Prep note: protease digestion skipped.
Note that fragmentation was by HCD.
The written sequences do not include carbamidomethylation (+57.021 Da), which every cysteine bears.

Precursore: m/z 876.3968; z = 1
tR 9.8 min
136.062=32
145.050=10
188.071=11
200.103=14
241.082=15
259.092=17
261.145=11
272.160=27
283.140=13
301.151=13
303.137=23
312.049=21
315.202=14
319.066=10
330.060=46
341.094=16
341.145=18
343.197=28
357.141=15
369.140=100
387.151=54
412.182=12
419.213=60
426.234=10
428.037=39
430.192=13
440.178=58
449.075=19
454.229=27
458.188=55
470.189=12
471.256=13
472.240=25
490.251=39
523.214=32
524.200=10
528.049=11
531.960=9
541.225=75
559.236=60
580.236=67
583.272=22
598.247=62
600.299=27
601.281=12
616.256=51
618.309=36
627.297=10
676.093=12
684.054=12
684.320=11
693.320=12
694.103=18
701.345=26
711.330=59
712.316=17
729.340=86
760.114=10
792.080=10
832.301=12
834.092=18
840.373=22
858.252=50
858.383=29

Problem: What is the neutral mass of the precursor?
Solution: The value is 875.390 Da, the product of (m/z − 1.00728) and 1.

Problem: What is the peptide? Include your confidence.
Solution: EEQATGLE, confident

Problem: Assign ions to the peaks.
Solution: 261.145: y2, 419.213: y4, 490.251: y5, 618.309: y6, 259.092: b2, 387.151: b3, 458.188: b4, 559.236: b5, 616.256: b6, 729.340: b7, 472.240: y5-H2O, 600.299: y6-H2O, 601.281: y6-NH3, 440.178: b4-H2O, 541.225: b5-H2O, 598.247: b6-H2O, 711.330: b7-H2O, 712.316: b7-NH3, 430.192: a4, 701.345: a7, 858.383: parent-H2O, 200.103: QA internal, 272.160: TGL internal, 283.140: QAT-H2O internal, 301.151: QAT internal, 343.197: ATGL internal

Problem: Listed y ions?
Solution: y2, y4, y5 and y6.

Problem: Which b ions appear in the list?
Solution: b2, b3, b4, b5, b6 and b7.